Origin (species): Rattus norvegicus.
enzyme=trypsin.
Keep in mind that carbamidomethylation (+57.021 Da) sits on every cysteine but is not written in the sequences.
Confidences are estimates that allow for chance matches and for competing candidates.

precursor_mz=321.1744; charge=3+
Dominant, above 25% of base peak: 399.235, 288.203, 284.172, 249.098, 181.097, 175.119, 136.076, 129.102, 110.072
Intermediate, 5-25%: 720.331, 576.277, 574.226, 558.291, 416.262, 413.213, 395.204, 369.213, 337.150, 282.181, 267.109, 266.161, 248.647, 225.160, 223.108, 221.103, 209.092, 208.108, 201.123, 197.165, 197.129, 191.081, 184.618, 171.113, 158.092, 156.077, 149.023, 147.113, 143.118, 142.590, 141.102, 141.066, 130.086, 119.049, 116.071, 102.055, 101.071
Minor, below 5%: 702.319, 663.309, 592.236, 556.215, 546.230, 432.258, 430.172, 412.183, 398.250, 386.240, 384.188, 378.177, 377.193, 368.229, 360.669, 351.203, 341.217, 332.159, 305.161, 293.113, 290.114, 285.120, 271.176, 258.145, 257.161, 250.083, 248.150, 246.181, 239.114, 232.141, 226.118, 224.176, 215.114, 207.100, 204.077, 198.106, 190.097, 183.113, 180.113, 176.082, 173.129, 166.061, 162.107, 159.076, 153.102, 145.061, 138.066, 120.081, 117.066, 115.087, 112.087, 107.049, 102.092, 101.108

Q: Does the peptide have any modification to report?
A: No, nothing to report.

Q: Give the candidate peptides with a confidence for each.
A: KLGSYEHK
Match probability: 99%
Other candidates: none

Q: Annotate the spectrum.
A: 147.113 y1, 284.172 y2, 142.590 y2++, 413.213 y3, 576.277 y4, 663.309 y5, 332.159 y5++, 720.331 y6, 360.669 y6++, 386.240 b4, 129.102 y1-H2O, 130.086 y1-NH3, 266.161 y2-H2O, 395.204 y3-H2O, 198.106 y3-H2O++, 702.319 y6-H2O, 224.176 b2-H2O, 225.160 b2-NH3, 282.181 b3-NH3, 141.102 b3-H2O++, 368.229 b4-H2O, 369.213 b4-NH3, 184.618 b4-H2O++, 101.108 a1, 258.145 internal-LGS, 430.172 internal-YEH, 102.055 imm. E, 110.072 imm. H, 136.076 imm. Y

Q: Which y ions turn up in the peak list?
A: y1, y2, y3, y4, y5 and y6.

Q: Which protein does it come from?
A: Inter-alpha-trypsin inhibitor heavy chain 2 (Itih2, A0A8I5ZVC4), residues 194 to 201.

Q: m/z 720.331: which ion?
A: The ion observed at m/z 720.331 is y6. It represents the last 6 residues (GSYEHK), charge 1+.